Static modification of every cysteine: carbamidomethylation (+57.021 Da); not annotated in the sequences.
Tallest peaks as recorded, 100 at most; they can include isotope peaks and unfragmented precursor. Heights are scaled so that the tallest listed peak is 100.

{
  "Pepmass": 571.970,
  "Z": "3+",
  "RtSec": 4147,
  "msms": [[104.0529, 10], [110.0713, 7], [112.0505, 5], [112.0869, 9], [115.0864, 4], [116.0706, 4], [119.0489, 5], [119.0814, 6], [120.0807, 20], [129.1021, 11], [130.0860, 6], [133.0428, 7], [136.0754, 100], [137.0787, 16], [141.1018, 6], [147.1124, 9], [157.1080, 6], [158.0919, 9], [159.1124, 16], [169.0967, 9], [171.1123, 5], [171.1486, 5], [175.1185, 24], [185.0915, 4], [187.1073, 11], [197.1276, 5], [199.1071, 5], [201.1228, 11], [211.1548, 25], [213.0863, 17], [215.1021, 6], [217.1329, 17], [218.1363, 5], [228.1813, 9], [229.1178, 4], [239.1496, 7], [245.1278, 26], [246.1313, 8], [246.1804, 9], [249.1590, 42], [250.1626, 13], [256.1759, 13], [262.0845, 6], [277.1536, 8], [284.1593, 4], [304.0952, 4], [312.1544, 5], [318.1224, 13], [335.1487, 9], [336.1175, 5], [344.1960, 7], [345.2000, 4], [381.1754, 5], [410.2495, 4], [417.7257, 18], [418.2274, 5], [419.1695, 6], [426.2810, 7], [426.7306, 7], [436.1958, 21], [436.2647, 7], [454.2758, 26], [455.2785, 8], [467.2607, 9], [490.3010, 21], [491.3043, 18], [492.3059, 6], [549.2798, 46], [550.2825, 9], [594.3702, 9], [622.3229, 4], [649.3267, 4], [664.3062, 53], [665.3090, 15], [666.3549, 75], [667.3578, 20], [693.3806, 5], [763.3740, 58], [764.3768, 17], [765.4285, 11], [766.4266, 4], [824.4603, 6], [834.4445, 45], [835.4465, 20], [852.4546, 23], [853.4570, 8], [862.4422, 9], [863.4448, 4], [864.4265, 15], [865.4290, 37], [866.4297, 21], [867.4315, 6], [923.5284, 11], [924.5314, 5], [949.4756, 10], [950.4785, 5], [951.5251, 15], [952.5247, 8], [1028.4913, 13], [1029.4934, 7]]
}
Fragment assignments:
- 175.1185: y1
- 335.1487: y2
- 436.1958: y3
- 549.2798: y4
- 664.3062: y5
- 763.3740: y6
- 862.4422: y7
- 949.4756: y8
- 256.1759: b2
- 454.2758: b4
- 666.3549: b6
- 765.4285: b7
- 852.4546: b8
- 426.7306: b8++
- 951.5251: b9
- 157.1080: y1-H2O
- 158.0919: y1-NH3
- 318.1224: y2-NH3
- 419.1695: y3-NH3
- 239.1496: b2-NH3
- 120.0807: b2-NH3++
- 436.2647: b4-H2O
- 649.3267: b6-NH3
- 834.4445: b8-H2O
- 417.7257: b8-H2O++
- 467.2607: b9-H2O++
- 228.1813: a2
- 426.2810: a4
- 824.4603: a8
- 923.5284: a9
- 159.1124: int(VS-CO)
- 169.0967: int(VS-H2O)
- 171.1123: int(PT-CO)
- 185.0915: int(PD-CO)
- 187.1073: int(VS)
- 197.1276: int(VP)
- 199.1071: int(PT)
- 201.1228: int(DL-CO)
- 213.0863: int(PD)
- 215.1021: int(DV)
- 229.1178: int(DL)
- 262.0845: int(TC)
- 312.1544: int(PDV)
- 112.0869: imm R-NH3
- 133.0428: imm C(cam)
- 418.2274: b8-H2O++ isotope
- 455.2785: b4 isotope
- 550.2825: y4 isotope
- 665.3090: y5 isotope
- 667.3578: b6 isotope
- 764.3768: y6 isotope
- 766.4266: b7 isotope
- 835.4465: b8-H2O isotope
- 853.4570: b8 isotope
- 863.4448: y7 isotope
- 924.5314: a9 isotope
- 950.4785: y8 isotope
- 952.5247: b9 isotope
Proposed sequence: RVPTPDVSVVDLTCR
Reliability: 0.99
Close rivals: none in contention
Modified residues: only the fixed ones
Share of listed intensity explained: 60%
Peptide ends: one end was not made by the enzyme

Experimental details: The sample is from Brugia malayi. Experimental condition: material: microfilariae; time: microfilariae; treatment: PNGase F deglycosylation in 18O water; extract: total tryptic peptides (no enrichment). Proteolytic enzyme: trypsin. Instrument used: Q Exactive. Fragmentation used: HCD.